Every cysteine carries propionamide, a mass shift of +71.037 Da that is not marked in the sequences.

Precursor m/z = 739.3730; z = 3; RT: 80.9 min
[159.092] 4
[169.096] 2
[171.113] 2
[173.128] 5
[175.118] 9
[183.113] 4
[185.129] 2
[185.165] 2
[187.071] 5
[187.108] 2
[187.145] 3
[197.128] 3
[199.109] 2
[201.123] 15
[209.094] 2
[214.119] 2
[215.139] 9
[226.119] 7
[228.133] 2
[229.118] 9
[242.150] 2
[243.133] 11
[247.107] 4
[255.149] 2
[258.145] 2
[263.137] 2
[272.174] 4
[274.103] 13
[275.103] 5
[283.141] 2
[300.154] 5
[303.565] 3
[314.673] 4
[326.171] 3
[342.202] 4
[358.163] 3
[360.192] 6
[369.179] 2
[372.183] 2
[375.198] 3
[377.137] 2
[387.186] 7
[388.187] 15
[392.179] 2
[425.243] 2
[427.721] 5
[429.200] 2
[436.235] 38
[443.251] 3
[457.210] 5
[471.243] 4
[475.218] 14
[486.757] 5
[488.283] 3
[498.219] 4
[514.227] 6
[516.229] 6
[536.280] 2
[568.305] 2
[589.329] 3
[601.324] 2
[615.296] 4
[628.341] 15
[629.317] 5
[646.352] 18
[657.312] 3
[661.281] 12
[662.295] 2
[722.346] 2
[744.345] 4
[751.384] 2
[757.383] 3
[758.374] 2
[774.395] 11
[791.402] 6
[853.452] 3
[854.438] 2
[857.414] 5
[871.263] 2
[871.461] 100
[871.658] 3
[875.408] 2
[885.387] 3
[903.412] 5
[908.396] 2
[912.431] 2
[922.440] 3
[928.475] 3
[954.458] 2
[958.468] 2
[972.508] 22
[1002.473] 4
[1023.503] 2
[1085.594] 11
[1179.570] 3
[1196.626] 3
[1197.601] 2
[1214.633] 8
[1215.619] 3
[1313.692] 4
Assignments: 175.118: y1, 375.198: y3, 488.283: y4, 589.329: y5, 646.352: y6, 871.461: y8, 436.235: y8^2+, 972.508: y9, 486.757: y9^2+, 1085.594: y10, 1214.633: y11, 1313.692: y12, 275.103: b2, 388.187: b3, 475.218: b4, 661.281: b6, 903.412: b8, 1002.473: b9, 628.341: y6-H2O, 629.317: y6-NH3, 314.673: y6-H2O^2+, 757.383: y7-NH3, 853.452: y8-H2O, 854.438: y8-NH3, 427.721: y8-NH3^2+, 1196.626: y11-H2O, 1197.601: y11-NH3, 457.210: b4-H2O, 514.227: b5-H2O, 885.387: b8-H2O, 247.107: a2, 360.192: a3, 875.408: a8, 171.113: internal TP-CO, 173.128: internal LS-CO, 183.113: internal LS-H2O, 185.129: internal LA, 187.071: internal GE, 187.145: internal LT-CO, 197.128: internal LT-H2O, 199.109: internal TP, 201.123: internal LS, 215.139: internal LT, 226.119: internal PQ, 229.118: internal EV, 243.133: internal EL, 258.145: internal LSG, 274.103: internal SGE, 283.141: internal PQG, 300.154: internal GEL, 342.202: internal LEV, 358.163: internal EVE, 387.186: internal LSGE, 429.200: internal GELE, 443.251: internal VELT, 471.243: internal ELEV, 568.305: internal PQGTLA
Putative peptide: (pyro)-QYLSGELEVELTPQGTLAER
Posterior probability: 0.99
Explained intensity: 79%
Bond coverage: 14 of 19
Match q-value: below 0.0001
From protein: Succinyl-CoA:3-ketoacid-coenzyme A transferase (OXCT1, A0A3Q1LIX4)
Position in protein: 125-144
Precursor neutral mass: 2215.097 Da

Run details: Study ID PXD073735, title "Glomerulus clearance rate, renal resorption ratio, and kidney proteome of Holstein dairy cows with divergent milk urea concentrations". The biological source of the sample is Bos taurus. Sample conditions: strain: German Holstein; material: kidney cortex and medulla; medium: total mixed ration, 15% crude protein. The protease used was trypsin. Mass spectrometer: Q Exactive HF.